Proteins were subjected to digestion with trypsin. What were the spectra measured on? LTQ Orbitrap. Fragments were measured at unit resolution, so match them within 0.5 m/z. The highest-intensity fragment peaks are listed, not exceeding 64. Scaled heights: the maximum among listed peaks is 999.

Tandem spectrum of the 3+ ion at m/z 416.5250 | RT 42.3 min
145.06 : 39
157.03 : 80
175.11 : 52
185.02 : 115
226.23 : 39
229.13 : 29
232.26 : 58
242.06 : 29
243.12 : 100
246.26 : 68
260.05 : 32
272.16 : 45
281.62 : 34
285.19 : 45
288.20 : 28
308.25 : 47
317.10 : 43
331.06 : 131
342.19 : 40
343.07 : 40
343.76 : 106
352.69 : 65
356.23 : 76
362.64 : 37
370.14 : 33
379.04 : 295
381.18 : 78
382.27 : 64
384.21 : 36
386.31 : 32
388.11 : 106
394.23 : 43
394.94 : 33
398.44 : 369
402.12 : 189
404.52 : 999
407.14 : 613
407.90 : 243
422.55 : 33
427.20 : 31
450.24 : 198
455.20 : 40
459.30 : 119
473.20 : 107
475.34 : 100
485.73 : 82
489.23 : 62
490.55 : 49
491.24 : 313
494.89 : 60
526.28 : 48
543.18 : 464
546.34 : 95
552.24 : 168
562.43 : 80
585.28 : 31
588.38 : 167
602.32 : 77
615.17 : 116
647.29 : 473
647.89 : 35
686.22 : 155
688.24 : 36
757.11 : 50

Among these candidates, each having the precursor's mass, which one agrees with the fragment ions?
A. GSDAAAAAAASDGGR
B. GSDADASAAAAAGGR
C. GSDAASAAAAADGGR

A, namely GSDAAAAAAASDGGR.

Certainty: very strong
Peaks accounted for: {"y1-H2O": 157.03, "y1": 175.11, "b3-H2O": 242.06, "b3": 260.05, "y7(2+)": 317.10, "b4": 331.06, "b9(2+) or y8-H2O(2+)": 343.76, "y8(2+)": 352.69, "b10(2+) or y9-H2O(2+)": 379.04, "y9(2+)": 388.11, "b5": 402.12, "y11-H2O(2+)": 450.24, "b6-H2O": 455.20, "y11(2+)": 459.30, "b6": 473.20, "y12-H2O(2+)": 485.73, "y5": 491.24, "y12(2+)": 494.89, "y13-H2O(2+)": 543.18, "y13(2+)": 552.24, "y6": 562.43, "b8": 615.17, "b9": 686.22}